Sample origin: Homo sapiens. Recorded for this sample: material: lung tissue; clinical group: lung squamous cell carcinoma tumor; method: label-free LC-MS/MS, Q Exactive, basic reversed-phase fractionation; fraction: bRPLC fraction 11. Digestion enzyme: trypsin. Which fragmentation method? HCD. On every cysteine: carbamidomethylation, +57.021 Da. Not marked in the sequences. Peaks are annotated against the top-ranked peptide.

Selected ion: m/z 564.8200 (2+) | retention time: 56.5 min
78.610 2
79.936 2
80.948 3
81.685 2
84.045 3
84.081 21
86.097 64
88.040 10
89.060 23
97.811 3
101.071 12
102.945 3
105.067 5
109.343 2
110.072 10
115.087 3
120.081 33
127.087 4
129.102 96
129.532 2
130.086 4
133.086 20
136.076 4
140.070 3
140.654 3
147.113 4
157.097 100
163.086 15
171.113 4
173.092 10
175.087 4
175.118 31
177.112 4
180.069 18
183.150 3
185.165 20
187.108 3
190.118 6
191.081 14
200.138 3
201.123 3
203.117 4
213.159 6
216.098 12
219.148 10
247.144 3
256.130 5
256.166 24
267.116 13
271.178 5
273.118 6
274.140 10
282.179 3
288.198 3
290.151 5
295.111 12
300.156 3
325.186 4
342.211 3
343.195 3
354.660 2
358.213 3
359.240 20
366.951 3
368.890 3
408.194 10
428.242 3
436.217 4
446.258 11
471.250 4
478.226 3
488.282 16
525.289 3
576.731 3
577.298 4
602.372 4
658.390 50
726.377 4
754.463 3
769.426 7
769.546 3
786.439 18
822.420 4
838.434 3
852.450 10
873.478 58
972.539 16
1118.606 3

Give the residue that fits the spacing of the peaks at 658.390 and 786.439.
Taking the difference yields 128.049, in agreement with glutamine (Q), residue mass 128.059.

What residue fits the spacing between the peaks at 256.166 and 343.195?
The spacing comes out at 87.029. That corresponds to serine (S), residue mass 87.032.

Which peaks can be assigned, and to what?
175.118 y1 +R | 288.198 y2 +L | 359.240 y3 +A | 488.282 y4 +E | 658.390 y6 +GL | 786.439 y7 +Q | 873.478 y8 +S | 972.539 y9 +V | 157.097 b1 +(carb)-L | 256.166 b2 +V | 343.195 b3 +S | 471.250 b4 +Q | 271.178 y2-17 | 342.211 y3-17 | 769.426 y7-17 | 428.242 y8-18^2 | 325.186 b3-18 | 129.102 a1 | 171.113 int GL | 187.108 int VS | 216.098 int SQ | 273.118 int SQG | 300.156 int GLE | 84.045 Imm-E-18 | 86.097 Imm-L/I | 101.071 Imm-Q

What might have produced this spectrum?
(carb)-LVSQGLEALR [0.99]

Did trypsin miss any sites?
There are none.

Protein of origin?
Kinesin light chain 4 (KLC4, Q9NSK0), residues 28 to 37.

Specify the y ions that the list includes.
y1, y2, y3, y4, y6, y7, y8 and y9.

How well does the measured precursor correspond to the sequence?
m/z calculated: 564.8222. Resulting error: -3.9 ppm.